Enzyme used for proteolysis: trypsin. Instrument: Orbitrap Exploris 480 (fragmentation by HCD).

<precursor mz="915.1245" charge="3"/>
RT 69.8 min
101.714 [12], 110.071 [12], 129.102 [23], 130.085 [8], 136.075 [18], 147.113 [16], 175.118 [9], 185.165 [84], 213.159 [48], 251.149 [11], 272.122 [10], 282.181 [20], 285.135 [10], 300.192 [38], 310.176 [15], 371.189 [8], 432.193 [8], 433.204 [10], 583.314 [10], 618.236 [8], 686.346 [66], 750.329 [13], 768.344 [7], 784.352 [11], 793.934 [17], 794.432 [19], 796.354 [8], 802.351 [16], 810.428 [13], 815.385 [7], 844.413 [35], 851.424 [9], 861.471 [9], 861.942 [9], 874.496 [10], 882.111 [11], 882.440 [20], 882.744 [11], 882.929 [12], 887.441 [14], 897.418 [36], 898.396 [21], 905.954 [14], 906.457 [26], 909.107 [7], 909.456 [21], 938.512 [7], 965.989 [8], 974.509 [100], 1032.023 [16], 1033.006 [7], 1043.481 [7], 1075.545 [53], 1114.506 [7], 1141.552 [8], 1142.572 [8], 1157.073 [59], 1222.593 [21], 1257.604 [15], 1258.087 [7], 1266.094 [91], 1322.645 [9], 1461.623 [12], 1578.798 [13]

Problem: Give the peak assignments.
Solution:
  147.11 y1
  310.18 y2
  583.31 y5
  810.43 y7
  861.47 y14^2+
  974.51 y16^2+
  1032.02 y17^2+
  1075.55 y18^2+
  1157.07 y19^2+
  1222.59 y20^2+
  1266.09 y21^2+
  844.41 y21^3+
  1322.65 y22^2+
  213.16 b2
  300.19 b3
  796.35 b7
  129.10 y1-H2O
  130.09 y1-NH3
  965.99 y16-NH3^2+
  1257.60 y21-NH3^2+
  282.18 b3-H2O
  185.17 a2
  909.46 precursor-NH3^3+
  136.08 immonium Y

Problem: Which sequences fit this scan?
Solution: VLSMYSDPEQREQEIKNISSVYK
Estimated confidence: very strong, 99%